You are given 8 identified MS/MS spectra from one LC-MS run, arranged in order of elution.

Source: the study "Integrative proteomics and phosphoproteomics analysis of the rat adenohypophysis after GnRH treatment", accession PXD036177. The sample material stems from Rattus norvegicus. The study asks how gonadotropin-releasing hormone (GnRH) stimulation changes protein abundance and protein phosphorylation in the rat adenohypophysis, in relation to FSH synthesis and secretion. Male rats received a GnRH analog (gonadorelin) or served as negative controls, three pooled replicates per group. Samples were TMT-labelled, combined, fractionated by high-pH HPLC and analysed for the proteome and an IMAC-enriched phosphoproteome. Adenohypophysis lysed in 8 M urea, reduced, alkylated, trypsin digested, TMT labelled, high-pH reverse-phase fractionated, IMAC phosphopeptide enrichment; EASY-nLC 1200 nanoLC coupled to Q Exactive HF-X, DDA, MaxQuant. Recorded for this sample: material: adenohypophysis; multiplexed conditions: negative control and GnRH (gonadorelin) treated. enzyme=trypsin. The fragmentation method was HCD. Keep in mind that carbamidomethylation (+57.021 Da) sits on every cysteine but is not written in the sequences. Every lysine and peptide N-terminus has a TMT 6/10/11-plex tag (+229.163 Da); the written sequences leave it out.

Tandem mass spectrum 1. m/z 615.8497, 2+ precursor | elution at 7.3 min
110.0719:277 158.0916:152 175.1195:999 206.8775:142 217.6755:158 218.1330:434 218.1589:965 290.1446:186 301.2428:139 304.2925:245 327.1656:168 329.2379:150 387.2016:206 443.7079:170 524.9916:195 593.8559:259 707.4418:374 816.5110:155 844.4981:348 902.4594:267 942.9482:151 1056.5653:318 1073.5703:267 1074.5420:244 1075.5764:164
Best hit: VIQHHPDR (very high, 98%)
PTMs: only the fixed ones
Calculated monoisotopic mass: 1229.6832 Da
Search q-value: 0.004
Fragment annotation:
- 175.12: y1
- 290.14: y2
- 387.20: y3
- 902.46: y7
- 329.24: b1
- 707.44: b4
- 844.50: b5
- 1056.57: b7
- 158.09: y1-NH3
- 301.24: a1
- 110.07: immonium H

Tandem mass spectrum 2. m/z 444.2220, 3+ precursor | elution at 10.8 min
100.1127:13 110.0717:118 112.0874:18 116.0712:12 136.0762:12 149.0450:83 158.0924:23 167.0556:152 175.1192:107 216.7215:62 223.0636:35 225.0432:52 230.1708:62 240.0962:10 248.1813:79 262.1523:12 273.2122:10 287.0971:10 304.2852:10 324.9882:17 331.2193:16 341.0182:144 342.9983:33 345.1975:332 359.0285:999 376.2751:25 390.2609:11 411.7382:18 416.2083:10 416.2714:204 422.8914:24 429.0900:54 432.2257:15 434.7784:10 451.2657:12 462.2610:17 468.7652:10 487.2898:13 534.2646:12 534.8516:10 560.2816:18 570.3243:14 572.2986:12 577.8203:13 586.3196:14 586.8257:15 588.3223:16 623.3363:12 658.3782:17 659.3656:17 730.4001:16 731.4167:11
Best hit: AWM[Oxidation]HQQER (high, 90%)
PTMs: oxidation on M3
Calculated monoisotopic mass: 1329.6451 Da
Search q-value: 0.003
Fragment annotation:
- 175.12: y1
- 432.23: y3
- 560.28: y4
- 487.29: b2
- 158.09: y1-NH3
- 570.32: b3-CH4SO
- 273.21: a1
- 422.89: prec-CH4SO^3
- 110.07: immonium H
- 112.09: immonium R-NH3
- 230.17: whole tag

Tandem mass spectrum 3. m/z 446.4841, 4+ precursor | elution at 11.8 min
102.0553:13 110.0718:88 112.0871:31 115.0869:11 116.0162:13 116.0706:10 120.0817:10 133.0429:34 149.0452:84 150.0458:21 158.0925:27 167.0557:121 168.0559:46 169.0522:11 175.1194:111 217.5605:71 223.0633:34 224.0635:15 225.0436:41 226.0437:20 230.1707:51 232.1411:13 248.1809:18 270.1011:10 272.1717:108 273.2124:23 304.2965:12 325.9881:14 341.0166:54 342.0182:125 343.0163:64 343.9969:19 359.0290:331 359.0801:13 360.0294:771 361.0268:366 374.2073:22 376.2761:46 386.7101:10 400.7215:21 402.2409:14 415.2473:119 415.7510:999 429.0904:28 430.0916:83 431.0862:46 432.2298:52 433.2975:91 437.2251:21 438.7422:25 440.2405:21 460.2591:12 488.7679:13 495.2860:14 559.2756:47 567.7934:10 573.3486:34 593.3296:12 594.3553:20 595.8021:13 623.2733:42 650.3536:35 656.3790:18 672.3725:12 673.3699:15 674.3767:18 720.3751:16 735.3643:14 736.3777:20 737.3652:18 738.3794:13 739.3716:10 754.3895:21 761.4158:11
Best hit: QHVCHIEGCGK (high, 90%)
PTMs: only the fixed ones
Calculated monoisotopic mass: 1781.9071 Da
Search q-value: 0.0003
Fragment annotation:
- 376.28: y1
- 433.30: y2
- 593.33: y3
- 650.35: y4
- 495.29: b2
- 594.36: b3
- 754.39: b4
- 595.80: b8^2
- 736.38: b4-H2O
- 737.37: b4-NH3
- 437.23: b5-H2O^2
- 102.06: immonium E
- 110.07: immonium H
- 133.04: immonium C(cam)
- 230.17: whole tag

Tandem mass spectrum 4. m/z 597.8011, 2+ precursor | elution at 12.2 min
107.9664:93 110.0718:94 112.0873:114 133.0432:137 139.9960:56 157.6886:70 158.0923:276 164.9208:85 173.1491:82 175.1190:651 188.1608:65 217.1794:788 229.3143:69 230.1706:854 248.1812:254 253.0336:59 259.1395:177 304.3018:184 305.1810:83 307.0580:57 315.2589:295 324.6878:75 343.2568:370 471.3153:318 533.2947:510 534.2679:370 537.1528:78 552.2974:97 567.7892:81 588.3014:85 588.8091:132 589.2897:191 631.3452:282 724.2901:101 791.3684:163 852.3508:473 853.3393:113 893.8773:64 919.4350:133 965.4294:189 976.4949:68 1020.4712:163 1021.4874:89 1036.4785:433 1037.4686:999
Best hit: IQCCQTR (very high, 99%)
PTMs: only the fixed ones
Calculated monoisotopic mass: 1193.5848 Da
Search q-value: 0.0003
Fragment annotation:
- 175.12: y1
- 724.29: y5
- 852.35: y6
- 343.26: b1
- 471.32: b2
- 631.35: b3
- 791.37: b4
- 919.44: b5
- 1020.47: b6
- 158.09: y1-NH3
- 259.14: y2-NH3
- 315.26: a1
- 589.29: prec-NH3^2
- 112.09: immonium R-NH3
- 133.04: immonium C(cam)
- 230.17: whole tag

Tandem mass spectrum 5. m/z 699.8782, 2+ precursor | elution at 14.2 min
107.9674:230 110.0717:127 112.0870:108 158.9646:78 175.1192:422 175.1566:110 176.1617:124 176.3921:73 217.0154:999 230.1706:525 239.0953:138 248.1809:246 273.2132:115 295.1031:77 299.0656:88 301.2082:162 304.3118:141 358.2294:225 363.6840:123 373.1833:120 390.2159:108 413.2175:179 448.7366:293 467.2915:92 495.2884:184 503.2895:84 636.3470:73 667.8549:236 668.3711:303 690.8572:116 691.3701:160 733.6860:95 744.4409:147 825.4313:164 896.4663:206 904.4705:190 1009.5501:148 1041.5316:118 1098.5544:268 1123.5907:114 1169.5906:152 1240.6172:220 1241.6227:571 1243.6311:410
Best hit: AGHCAVAINTR (very high, 99%)
PTMs: only the fixed ones
Calculated monoisotopic mass: 1397.7401 Da
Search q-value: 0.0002
Fragment annotation:
- 175.12: y1
- 390.22: y3
- 503.29: y4
- 744.44: y7
- 904.47: y8
- 1041.53: y9
- 1098.55: y10
- 301.21: b1
- 358.23: b2
- 495.29: b3
- 363.68: b5^2
- 825.43: b6
- 413.22: b6^2
- 896.47: b7
- 448.74: b7^2
- 1009.55: b8
- 1123.59: b9
- 373.18: y3-NH3
- 273.21: a1
- 467.29: a3
- 691.37: prec-NH3^2
- 110.07: immonium H
- 112.09: immonium R-NH3
- 230.17: whole tag

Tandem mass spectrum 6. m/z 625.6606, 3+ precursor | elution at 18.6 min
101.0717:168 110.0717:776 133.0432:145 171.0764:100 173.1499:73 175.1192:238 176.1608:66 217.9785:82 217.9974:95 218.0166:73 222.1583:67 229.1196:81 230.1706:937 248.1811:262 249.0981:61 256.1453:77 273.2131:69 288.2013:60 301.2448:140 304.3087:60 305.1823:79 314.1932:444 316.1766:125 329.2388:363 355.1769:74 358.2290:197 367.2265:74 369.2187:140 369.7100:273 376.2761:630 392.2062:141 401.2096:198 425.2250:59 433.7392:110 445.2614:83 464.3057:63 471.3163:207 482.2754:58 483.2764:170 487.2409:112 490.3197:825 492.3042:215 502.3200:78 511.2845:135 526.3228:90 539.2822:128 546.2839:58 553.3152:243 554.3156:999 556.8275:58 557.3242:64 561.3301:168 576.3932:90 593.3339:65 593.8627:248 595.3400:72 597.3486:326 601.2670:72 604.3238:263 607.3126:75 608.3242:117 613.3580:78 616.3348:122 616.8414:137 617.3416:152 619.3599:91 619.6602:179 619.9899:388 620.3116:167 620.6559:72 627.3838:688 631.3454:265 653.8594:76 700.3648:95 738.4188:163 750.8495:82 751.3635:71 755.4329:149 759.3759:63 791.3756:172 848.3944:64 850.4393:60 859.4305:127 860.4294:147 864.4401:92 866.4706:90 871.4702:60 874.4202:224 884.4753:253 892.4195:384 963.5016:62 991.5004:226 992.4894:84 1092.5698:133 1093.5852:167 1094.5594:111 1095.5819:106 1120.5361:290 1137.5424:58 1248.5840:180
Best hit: QLCCTVEQHNK (very high, 99%)
PTMs: only the fixed ones
Calculated monoisotopic mass: 1873.9544 Da
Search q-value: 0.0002
Fragment annotation:
- 376.28: y1
- 490.32: y2
- 627.38: y3
- 314.19: y3^2
- 755.43: y4
- 884.48: y5
- 759.38: y10^2
- 358.23: b1
- 471.32: b2
- 631.35: b3
- 791.38: b4
- 892.42: b5
- 991.50: b6
- 1120.54: b7
- 1248.58: b8
- 738.42: y4-NH3
- 369.71: y4-NH3^2
- 866.47: y5-H2O
- 433.74: y5-H2O^2
- 483.28: y6-H2O^2
- 874.42: b5-H2O
- 963.50: a6
- 619.66: prec-H2O^3
- 619.99: prec-NH3^3
- 229.12: internal VE
- 101.07: immonium Q
- 110.07: immonium H
- 133.04: immonium C(cam)
- 230.17: whole tag

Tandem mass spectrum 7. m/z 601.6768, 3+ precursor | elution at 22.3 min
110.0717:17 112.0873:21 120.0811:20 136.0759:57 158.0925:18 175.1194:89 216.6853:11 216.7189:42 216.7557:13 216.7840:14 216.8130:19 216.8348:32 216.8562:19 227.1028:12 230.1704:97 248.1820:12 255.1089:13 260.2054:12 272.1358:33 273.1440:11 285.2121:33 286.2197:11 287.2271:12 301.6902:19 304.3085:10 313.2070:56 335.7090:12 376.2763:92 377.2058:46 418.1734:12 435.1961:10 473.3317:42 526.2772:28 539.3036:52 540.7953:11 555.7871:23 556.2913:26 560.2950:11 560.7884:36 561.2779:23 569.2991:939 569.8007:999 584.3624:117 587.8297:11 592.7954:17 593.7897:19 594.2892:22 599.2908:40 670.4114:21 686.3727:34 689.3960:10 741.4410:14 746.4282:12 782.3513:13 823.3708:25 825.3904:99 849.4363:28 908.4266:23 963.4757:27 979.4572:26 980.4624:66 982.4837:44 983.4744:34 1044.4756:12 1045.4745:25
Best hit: QQLAAGTSAGSPEK (high, 90%)
PTMs: only the fixed ones
Calculated monoisotopic mass: 1801.9940 Da
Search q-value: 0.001
Fragment annotation:
- 376.28: y1
- 301.69: y3^2
- 689.40: y4
- 746.43: y5
- 670.41: b4
- 741.44: b5
- 584.36: y3-H2O
- 230.17: whole tag

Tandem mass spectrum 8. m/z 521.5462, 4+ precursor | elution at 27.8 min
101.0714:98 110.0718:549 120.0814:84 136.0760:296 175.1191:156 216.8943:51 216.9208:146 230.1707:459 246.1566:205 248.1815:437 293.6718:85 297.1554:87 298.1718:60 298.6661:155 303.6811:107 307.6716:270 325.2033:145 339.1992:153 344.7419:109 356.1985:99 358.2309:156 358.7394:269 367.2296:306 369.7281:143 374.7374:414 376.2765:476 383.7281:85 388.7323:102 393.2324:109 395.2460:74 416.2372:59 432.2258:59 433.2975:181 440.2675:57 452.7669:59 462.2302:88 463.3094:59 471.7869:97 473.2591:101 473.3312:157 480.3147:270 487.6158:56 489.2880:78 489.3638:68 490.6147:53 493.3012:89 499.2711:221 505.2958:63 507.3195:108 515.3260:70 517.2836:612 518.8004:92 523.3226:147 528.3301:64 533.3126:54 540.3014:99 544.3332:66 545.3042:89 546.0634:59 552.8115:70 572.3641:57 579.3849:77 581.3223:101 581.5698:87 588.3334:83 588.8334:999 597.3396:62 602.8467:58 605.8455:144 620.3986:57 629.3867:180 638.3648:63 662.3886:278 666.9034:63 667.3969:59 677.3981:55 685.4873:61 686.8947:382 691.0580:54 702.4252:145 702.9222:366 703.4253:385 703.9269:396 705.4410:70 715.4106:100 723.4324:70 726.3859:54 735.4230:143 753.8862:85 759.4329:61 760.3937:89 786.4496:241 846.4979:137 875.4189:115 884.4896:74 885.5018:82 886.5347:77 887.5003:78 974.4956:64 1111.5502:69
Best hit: DATPPPVPAERPSYK (very high, 99%)
PTMs: only the fixed ones
Calculated monoisotopic mass: 2082.1515 Da
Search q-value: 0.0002
Fragment annotation:
- 376.28: y1
- 723.43: y4
- 440.27: y5^2
- 540.30: y7^2
- 588.83: y8^2
- 638.36: y9^2
- 686.89: y10^2
- 735.42: y11^2
- 490.61: y11^3
- 416.24: b2
- 517.28: b3
- 499.27: b3-H2O
- 489.29: a3
- 136.08: immonium Y
- 230.17: whole tag